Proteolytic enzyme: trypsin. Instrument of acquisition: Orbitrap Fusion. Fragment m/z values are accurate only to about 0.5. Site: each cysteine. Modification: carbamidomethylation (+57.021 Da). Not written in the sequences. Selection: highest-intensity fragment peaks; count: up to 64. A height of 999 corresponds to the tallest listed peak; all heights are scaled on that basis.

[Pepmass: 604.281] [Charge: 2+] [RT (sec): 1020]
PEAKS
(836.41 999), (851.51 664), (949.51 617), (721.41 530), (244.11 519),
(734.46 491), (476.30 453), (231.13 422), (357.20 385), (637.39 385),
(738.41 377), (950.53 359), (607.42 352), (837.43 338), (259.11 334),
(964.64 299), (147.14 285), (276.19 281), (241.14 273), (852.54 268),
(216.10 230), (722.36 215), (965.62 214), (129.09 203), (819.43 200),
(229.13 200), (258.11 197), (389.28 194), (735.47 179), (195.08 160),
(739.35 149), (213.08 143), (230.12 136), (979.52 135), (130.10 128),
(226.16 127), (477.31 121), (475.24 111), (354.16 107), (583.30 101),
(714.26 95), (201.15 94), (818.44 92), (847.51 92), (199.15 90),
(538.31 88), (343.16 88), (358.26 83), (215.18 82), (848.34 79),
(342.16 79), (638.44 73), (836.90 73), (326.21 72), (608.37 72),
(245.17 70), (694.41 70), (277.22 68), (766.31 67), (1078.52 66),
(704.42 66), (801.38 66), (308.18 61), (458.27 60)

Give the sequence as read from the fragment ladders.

Taking the precursor at m/z 604.281 with its charge of 2+, we get a neutral mass of 1206.547 Da.

y ladder as read from the C-terminus, with water plus a proton (19.018) as the base:
y1 147.14: +128.12 = K/Q
y2 276.19: +129.05 = E
y3 389.28: +113.09 = L/I
y4 476.30: +87.02 = S
y5 607.42: +131.12 = M
y6 721.41: +113.99 = N
y7 836.41: +115.00 = D
y8 949.51: +113.10 = L/I
y9 1078.52: +129.01 = E
The last y ion falls 129.03 short of MH+, which corresponds to E

The matched sequence, EELDNMSLEK, has a theoretical mass of 1206.544 Da. The mass differences alone cannot distinguish L from I or K from Q.

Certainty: 0.99
Labelled peaks: 129.09 (y1-18), 147.14 (y1), 231.13 (a2), 241.14 (b2-18), 258.11 (y2-18), 259.11 (b2), 276.19 (y2), 354.16 (b3-18), 389.28 (y3), 458.27 (y4-18), 475.24 (y8^2+), 476.30 (y4), 477.31 (y4 isotope), 583.30 (b5-18), 607.42 (y5), 608.37 (y5 isotope), 714.26 (b6-18), 721.41 (y6), 722.36 (y6 isotope), 801.38 (b7-18), 818.44 (y7-18), 819.43 (b7 or y7-17), 836.41 (y7), 949.51 (y8), 950.53 (y8 isotope), 1078.52 (y9)